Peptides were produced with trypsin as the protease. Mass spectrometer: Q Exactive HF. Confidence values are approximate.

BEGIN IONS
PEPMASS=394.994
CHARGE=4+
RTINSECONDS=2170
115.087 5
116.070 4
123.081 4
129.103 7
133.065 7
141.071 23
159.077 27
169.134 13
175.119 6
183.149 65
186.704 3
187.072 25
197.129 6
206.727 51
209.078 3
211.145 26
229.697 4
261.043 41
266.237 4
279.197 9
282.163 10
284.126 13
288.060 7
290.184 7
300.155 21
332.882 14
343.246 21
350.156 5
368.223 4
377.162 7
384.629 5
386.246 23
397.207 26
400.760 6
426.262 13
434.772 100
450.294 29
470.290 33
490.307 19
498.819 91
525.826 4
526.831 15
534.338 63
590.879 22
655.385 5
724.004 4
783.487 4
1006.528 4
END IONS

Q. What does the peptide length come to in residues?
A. Peptide length = 14 residues.

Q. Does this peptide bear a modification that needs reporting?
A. No reportable modification.

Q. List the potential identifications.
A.
1. GELPIAPVDRLIRK - 0.99

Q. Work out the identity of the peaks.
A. 129.103 is y1-H2O | 159.077 is a2 | 169.134 is internal PV-CO | 183.149 is internal LP-CO | 187.072 is b2 | 197.129 is internal PV | 211.145 is internal LP | 300.155 is b3 | 332.882 is y8(3+) | 343.246 is y5(2+) | 397.207 is b4 | 400.760 is y6(2+) | 450.294 is y7(2+) | 490.307 is y8-NH3(2+) | 498.819 is y8(2+) | 525.826 is y9-NH3(2+) | 534.338 is y9(2+) | 590.879 is y10(2+) | 783.487 is y6-NH3